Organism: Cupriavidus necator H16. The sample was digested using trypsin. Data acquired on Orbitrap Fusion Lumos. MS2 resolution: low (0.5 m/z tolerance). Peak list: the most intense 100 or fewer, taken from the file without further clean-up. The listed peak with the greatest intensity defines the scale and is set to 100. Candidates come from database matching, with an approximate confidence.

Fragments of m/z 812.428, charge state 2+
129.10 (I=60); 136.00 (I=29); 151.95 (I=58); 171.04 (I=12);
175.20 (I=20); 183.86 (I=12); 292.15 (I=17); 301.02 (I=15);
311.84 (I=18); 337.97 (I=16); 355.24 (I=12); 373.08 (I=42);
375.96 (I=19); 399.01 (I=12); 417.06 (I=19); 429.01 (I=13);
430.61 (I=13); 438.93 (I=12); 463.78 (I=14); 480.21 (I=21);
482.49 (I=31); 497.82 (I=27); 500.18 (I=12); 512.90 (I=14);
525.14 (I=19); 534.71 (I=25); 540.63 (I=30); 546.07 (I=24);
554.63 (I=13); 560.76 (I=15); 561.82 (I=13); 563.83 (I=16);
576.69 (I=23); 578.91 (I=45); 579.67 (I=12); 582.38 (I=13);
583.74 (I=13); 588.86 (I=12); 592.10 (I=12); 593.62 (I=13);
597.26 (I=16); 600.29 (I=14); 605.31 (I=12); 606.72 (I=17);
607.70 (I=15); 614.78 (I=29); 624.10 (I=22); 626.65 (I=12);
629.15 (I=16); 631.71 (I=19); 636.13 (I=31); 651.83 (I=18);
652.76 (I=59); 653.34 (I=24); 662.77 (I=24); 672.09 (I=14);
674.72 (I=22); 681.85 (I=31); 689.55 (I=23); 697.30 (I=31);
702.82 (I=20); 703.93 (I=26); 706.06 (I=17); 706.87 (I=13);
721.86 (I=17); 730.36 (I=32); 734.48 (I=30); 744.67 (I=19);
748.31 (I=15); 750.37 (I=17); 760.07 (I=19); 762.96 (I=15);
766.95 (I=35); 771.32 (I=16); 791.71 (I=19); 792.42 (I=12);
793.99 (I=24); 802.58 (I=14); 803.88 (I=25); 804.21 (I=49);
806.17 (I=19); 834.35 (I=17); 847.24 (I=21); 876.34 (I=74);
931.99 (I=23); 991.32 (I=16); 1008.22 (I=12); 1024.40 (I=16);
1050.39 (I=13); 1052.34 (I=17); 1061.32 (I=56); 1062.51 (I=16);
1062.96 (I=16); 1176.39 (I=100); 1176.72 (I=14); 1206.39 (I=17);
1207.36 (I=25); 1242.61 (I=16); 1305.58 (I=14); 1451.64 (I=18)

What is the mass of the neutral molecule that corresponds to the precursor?
1622.841 Da, obtained as 2 × (m/z − 1.00728).

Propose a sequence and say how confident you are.
VGYKDGQYLLNPTR (prob. 0.99)

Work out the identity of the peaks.
129.10 is a2; 136.00 is imm. Y; 292.15 is a3; 373.08 is y3; 546.07 is b5-NH3; 588.86 is y10++; 592.10 is a6; 600.29 is y5; 652.76 is y11++; 734.48 is y12++; 748.31 is b7; 762.96 is y13++; 804.21 is parent-NH3++; 876.34 is y7; 1024.40 is b9; 1061.32 is y9; 1062.51 is y9 isotope; 1176.39 is y10

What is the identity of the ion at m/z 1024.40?
At m/z 1024.40 the ion is b9, which denotes the first 9 residues (VGYKDGQYL), charge 1+.

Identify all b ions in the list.
b7 and b9.

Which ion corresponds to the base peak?
The identity of the m/z 1176.39 peak is y10: the last 10 residues (DGQYLLNPTR), charge 1+.